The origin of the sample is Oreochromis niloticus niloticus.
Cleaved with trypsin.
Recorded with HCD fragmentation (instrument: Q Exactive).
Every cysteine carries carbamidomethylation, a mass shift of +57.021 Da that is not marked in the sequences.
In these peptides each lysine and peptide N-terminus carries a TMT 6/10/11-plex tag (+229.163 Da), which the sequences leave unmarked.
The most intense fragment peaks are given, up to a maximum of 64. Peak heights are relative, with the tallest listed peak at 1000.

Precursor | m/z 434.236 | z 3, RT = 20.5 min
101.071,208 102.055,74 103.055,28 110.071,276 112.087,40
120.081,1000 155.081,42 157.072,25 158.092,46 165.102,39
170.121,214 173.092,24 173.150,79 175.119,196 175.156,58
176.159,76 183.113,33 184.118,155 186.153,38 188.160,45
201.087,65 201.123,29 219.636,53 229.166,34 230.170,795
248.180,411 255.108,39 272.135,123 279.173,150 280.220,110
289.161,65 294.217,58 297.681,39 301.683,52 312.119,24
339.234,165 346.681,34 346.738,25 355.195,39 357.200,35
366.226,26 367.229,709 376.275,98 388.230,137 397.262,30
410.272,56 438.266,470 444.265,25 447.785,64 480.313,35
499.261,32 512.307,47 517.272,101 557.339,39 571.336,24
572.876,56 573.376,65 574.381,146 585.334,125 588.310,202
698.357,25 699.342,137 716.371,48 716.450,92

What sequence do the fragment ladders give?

The neutral mass is 1299.686 Da for the 3+ precursor at m/z 434.236.

We read the y series from the C-terminus, starting from water plus a proton (19.018):
y1 175.119: +156.101 = R
y2 289.161: +114.042 = N
y3 388.230: +99.069 = V
y4 517.272: +129.042 = E
y5 588.310: +71.038 = A
y6 716.371: +128.061 = Q
Remainder from the last y ion to MH+: 584.32 = unidentified residues

b series, read from the N-terminus, beginning at a proton (1.007):
b1 367.229: +366.222 = H with the terminal +229.16
b2 438.266: +71.037 = A
b3 585.334: +147.068 = F

The spectrum is assigned to HAFQAEVNR, calculated mass 1299.689 Da.

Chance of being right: 0.99
Interpreted peaks: 101.071 Imm-Q; 102.055 Imm-E; 110.071 Imm-H; 112.087 Imm-R-NH3; 120.081 Imm-F; 158.092 y1-NH3; 173.092 internal AE-CO; 175.119 y1; 184.118 b1(2+); 201.087 internal AE; 219.636 b2(2+); 230.170 tag ion; 272.135 y2-NH3; 289.161 y2; 339.234 a1; 357.200 b4(2+); 367.229 b1; 388.230 y3; 410.272 a2; 438.266 b2; 499.261 y4-H2O; 517.272 y4; 557.339 a3; 585.334 b3; 588.310 y5; 698.357 y6-H2O; 699.342 y6-NH3; 716.371 y6